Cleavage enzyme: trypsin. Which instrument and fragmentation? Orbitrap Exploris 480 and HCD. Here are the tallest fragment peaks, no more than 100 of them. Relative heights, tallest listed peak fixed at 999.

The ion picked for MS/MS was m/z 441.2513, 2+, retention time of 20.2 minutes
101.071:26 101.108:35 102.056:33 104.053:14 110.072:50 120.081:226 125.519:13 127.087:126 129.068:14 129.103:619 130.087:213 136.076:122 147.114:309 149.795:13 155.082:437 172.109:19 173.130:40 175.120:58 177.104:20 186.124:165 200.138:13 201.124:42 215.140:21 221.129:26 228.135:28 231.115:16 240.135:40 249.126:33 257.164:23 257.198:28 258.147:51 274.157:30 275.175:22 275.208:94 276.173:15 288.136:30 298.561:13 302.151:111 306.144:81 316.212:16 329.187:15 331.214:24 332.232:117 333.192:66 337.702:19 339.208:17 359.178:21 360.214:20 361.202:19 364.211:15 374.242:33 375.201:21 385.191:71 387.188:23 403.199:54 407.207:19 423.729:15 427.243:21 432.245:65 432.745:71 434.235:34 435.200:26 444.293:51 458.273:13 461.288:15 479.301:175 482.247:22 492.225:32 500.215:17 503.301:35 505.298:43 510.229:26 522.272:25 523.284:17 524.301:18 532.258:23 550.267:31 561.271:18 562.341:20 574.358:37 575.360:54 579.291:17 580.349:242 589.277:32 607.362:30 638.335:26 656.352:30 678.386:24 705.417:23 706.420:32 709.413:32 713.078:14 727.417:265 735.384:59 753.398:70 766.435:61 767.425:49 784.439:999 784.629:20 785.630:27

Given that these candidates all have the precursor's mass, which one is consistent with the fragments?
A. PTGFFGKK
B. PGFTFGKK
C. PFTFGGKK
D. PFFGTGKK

Which one? B, PGFTFGKK.

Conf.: 99%
Annotation: 147.11 [y1], 275.21 [y2], 332.23 [y3], 479.30 [y4], 580.35 [y5], 727.42 [y6], 364.21 [y6^2+], 784.44 [y7], 155.08 [b2], 302.15 [b3], 403.20 [b4], 550.27 [b5], 735.38 [b7], 129.10 [y1-H2O], 130.09 [y1-NH3], 257.20 [y2-H2O], 461.29 [y4-H2O], 562.34 [y5-H2O], 709.41 [y6-H2O], 766.44 [y7-H2O], 385.19 [b4-H2O], 532.26 [b5-H2O], 589.28 [b6-H2O], 127.09 [a2], 274.16 [a3], 375.20 [a4], 522.27 [a5], 432.25 [p-H2O^2+], 186.12 [internal GK], 221.13 [internal FT-CO], 231.12 [internal FT-H2O], 249.13 [internal FT], 288.14 [internal GFT-H2O], 306.14 [internal GFT], 333.19 [internal FGK], 101.11 [K immonium], 120.08 [F immonium], 432.75 [p-H2O^2+ isotope]